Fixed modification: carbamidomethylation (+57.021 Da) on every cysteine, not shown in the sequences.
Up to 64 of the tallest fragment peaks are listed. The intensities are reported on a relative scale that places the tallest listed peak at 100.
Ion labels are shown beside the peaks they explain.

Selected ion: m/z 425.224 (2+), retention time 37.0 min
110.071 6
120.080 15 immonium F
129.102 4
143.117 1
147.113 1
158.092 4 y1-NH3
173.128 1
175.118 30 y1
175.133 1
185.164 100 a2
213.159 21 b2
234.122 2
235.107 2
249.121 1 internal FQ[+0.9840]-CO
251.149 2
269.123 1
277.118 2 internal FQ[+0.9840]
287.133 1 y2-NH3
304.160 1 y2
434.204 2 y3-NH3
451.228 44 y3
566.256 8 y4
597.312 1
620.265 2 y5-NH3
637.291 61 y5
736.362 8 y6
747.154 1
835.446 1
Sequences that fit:
1. LVADFQ[+0.9840]R	confident
Monoisotopic mass: 848.4392 Da
Protein match: Zinc finger protein 277 (ZNF277, Q9NRM2)
Protein positions: 92-98
Organism: Homo sapiens

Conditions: Organism(s): Homo sapiens. Proteins were subjected to digestion with trypsin. Peptide fragmentation: HCD.